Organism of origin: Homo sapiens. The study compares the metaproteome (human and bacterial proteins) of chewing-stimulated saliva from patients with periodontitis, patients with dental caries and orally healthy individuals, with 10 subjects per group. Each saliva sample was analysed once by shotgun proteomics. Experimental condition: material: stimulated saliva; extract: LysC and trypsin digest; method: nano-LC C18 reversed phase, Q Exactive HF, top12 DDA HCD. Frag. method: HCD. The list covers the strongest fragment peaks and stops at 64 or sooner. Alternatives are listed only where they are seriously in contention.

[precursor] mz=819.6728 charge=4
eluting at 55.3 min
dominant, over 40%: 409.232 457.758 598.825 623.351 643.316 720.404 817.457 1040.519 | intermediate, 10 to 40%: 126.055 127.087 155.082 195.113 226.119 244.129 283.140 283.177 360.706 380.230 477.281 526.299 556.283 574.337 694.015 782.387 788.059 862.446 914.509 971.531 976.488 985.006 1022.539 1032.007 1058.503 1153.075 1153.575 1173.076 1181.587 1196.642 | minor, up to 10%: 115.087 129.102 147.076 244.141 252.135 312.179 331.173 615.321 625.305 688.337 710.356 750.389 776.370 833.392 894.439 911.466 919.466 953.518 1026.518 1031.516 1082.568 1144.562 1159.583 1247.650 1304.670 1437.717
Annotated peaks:
- 147.08: y(1) +Q
- 244.13: y(2) +P
- 526.30: y(5) +PGK
- 623.35: y(6) +P
- 312.18: y(6)++
- 720.40: y(7) +P
- 360.71: y(7)++
- 817.46: y(8) +P
- 409.23: y(8)++
- 914.51: y(9) +P
- 457.76: y(9)++
- 971.53: y(10) +G
- 1196.64: y(12) +PQ
- 598.83: y(12)++
- 244.14: b(2) +SR
- 331.17: b(3) +S
- 556.28: b(5) +PQ
- 643.32: b(6) +S
- 894.44: b(9) +PPG
- 1022.54: b(10) +K
- 1247.65: b(12) +PQ
- 1304.67: b(13) +G
- 862.45: b(17)++
- 919.47: b(19)++ +GG
- 976.49: b(20)++ +N
- 1040.52: b(21)++ +Q
- 694.02: b(21)+++
- 1153.08: b(23)++ +PQ
- 1181.59: b(24)++ +G
- 788.06: b(24)+++
- 226.12: y(2)-H2O
- 1082.57: y(11)-NH3
- 625.31: b(6)-H2O
- 615.32: b(12)-H2O++
- 1031.52: b(21)-H2O++
- 1032.01: b(21)-NH3++
- 1144.56: b(23)-NH3++
- 1173.08: b(24)-NH3++
- 127.09: PG-CO internal
- 155.08: PG internal
- 195.11: PP internal
- 252.14: PPG internal
- 283.14: PQG internal
- 283.18: PGK internal
- 380.23: PPGK internal
- 477.28: PPGKP internal
- 574.34: PPPPGK internal
- 1153.58: b(23)++ iso1
What it could be: {"SRSPQSPPGKPQGPPPQGGNQPQGPPPPPGKPQ": "99%"}
Elemental formula: C143H223N45O44 | Precursor error: +0.8 ppm | Taxon: Homo sapiens | Precursor neutral mass: 3274.662 Da | Stretches of unproven order: S1-R2, P4-Q5, P7-G9, P11-Q12, P14-Q17, P22-Q23, P29-K31